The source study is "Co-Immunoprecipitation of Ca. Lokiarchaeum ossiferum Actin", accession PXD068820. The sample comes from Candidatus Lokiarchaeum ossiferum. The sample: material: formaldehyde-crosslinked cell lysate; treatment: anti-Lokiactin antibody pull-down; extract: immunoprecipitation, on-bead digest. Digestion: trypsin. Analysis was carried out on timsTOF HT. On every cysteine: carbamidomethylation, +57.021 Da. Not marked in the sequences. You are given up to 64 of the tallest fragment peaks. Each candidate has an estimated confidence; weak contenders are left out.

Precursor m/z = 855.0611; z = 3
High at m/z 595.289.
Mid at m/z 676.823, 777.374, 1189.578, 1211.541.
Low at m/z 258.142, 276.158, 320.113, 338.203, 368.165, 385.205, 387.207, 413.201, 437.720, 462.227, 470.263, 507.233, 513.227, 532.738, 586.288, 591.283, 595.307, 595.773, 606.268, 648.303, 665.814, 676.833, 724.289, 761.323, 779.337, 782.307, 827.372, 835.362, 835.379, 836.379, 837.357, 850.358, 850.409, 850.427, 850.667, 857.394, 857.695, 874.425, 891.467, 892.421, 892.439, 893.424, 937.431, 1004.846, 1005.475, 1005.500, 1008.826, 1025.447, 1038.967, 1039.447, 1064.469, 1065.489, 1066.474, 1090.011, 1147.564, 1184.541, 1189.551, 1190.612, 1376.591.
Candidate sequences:
1. SVSLTCMIN(+0.98)GFYPSDISVEWEK	95%
Chemical formula: C114H171N25O38S2
Calculated mass: 2562.1658 Da
Explained intensity: 57%
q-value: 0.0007
Measured neutral mass: 2562.161 Da
Residues whose order the peaks leave open: S1-C6, N9-G10, P13-S14, D15-I16, S17-V18, E21-K22
Matched peaks: y2-18 = 258.142 | y2 = 276.158 | int PSDI = 413.201 | y3 = 462.227 | b5-18 = 470.263 | y10-18^2 = 586.288 | y4 = 591.283 | y10^2 = 595.289 | b6 = 648.303 | y11^2 = 676.823 | b7-18 = 761.323 | y6 = 777.374 | b7 = 779.337 | y14-18^2 = 827.372 | y14^2 = 836.379 | b8-18 = 874.425 | b8 = 892.421 | y8 = 1005.500 | b10 = 1064.469 | y10 = 1189.578 | b11 = 1211.541